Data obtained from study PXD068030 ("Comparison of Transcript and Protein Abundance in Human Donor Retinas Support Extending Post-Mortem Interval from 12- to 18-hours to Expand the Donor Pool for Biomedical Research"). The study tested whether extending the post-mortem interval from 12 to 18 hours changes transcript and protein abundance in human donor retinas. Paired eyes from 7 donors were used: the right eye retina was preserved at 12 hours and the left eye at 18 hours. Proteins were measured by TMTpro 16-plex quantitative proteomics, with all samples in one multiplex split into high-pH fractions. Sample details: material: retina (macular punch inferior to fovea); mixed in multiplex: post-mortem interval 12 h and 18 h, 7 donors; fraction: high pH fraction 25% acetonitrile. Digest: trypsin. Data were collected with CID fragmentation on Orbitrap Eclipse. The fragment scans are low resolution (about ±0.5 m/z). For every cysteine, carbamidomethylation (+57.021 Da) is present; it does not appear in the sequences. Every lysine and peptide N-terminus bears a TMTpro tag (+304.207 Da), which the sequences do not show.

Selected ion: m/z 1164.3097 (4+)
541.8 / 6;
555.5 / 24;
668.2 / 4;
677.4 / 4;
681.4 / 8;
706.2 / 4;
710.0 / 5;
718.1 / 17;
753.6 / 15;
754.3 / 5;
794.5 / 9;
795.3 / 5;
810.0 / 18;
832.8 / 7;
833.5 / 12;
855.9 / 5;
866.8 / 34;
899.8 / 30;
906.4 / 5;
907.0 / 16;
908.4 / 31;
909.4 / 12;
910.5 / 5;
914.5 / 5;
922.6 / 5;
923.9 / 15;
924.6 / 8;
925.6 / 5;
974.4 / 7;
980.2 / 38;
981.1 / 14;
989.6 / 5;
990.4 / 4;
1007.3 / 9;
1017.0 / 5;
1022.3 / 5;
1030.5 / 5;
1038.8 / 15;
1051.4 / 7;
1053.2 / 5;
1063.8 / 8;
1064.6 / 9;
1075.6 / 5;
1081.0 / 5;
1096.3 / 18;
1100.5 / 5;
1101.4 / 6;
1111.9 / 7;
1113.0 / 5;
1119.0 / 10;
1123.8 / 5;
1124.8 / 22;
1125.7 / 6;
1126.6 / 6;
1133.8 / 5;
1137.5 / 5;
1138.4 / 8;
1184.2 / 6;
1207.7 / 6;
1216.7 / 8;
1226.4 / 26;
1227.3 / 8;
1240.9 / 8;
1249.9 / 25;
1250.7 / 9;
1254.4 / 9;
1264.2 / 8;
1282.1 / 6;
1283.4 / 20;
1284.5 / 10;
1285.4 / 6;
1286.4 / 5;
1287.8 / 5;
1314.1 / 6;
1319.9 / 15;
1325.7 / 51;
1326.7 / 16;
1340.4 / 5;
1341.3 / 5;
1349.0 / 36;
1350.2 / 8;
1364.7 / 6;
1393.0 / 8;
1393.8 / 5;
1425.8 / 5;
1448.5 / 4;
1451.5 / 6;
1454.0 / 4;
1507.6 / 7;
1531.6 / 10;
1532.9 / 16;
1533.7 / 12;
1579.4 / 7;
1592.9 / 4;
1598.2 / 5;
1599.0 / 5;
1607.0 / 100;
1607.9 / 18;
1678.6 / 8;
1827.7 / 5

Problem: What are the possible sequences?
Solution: TASIKPEVALLDTQDMENMSDDDGWEFVNLGDQQSF
Assignment confidence: 99%
Other possibilities: n/a

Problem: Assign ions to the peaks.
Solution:
mz,ion
555.5,b5^2+
677.4,b4
681.4,y6
718.1,b8^2+
753.6,b9^2+
794.5,y7
795.3,y7 isotope
810.0,b10^2+
866.8,b11^2+
908.4,y8
909.4,y8 isotope
1007.3,y9
1038.8,b14^2+
1096.3,b15^2+
1137.5,y10-NH3
1226.4,b17^2+
1283.4,b18^2+ or y11
1349.0,b19^2+

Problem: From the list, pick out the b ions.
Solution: b4, b5, b8, b9, b10, b11, b14, b15, b17 and b19.